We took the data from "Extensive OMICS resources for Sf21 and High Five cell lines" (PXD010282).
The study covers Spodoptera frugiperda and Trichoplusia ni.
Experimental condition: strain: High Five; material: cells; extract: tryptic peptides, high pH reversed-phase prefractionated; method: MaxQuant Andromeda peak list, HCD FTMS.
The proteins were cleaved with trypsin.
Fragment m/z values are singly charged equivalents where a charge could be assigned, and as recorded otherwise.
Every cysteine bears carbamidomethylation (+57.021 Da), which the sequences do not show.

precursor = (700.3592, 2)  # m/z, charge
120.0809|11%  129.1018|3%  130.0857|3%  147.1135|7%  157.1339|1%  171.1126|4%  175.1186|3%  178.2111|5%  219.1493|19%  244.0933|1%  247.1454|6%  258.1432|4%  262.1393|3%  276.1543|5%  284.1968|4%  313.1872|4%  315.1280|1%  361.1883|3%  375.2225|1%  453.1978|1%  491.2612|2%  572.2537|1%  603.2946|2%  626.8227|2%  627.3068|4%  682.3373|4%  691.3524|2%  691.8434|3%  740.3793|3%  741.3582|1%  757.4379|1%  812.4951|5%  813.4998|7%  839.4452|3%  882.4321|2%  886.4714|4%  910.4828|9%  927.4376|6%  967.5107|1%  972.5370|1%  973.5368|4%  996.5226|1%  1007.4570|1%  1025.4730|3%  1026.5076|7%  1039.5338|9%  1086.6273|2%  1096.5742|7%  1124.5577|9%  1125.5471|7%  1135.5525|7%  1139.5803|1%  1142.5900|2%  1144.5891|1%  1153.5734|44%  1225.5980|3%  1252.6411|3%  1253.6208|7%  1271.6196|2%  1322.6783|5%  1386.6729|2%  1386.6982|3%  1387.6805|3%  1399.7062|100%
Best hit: FVNEAVLSLEEK with a sodium ion in place of a proton (+21.982 Da); the site is not settled
Reliability: probable
Peak identities: 120.0809 (imm F), 129.1018 (y1-H2O), 130.0857 (y1-NH3), 147.1135 (y1), 171.1126 (internal-AV), 219.1493 (a2), 244.0933 (internal-NE), 247.1454 (b2), 258.1432 (y2-H2O), 276.1543 (y2), 284.1968 (internal-AVL), 315.1280 (internal-NEA), 361.1883 (b3), 626.8227 (y11++), 627.3068 (y5), 691.3524 (precursor-H2O++), 691.8434 (precursor-NH3++), 740.3793 (y6), 839.4452 (y7), 910.4828 (y8), 973.5368 (b9), 1039.5338 (y9), 1124.5577 (b10), 1135.5525 (y10-H2O), 1153.5734 (y10), 1252.6411 (y11), 1253.6208 (b11), 1399.7062 (precursor)